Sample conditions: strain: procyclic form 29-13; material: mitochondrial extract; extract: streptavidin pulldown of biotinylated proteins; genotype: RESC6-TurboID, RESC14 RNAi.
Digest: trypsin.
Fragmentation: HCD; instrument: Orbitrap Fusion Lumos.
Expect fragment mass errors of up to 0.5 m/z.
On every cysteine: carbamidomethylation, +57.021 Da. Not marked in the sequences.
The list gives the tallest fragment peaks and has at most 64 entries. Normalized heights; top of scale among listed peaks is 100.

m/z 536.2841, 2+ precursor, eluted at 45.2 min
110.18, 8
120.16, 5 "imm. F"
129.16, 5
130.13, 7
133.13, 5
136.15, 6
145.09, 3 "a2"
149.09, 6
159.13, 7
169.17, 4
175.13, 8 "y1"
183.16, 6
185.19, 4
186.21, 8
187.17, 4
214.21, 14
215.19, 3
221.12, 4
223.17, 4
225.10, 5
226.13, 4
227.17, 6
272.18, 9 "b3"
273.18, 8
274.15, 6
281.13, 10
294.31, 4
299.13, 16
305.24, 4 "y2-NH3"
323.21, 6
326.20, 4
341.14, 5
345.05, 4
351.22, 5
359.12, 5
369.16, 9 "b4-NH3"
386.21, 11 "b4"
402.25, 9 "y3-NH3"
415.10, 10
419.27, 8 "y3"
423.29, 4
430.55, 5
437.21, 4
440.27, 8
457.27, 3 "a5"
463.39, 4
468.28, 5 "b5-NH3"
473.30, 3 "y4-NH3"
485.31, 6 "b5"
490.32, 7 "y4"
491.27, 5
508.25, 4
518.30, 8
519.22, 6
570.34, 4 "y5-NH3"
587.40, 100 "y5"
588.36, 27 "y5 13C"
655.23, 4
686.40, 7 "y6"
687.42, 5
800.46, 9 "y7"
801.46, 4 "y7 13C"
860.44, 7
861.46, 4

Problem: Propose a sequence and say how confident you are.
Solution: GDVNVPAPFR
Probability correct: 0.99

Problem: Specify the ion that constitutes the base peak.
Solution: It is y5 at m/z 587.40: the last 5 residues (PAPFR), charge 1+.

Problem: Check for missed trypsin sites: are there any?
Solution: No missed cleavages.

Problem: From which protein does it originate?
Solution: Uncharacterized protein (Tb10.61.0190, Q387Q6), residues 687 to 696.

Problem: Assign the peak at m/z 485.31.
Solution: m/z 485.31 is assigned as b5, that is, the first 5 residues (GDVNV), charge 1+.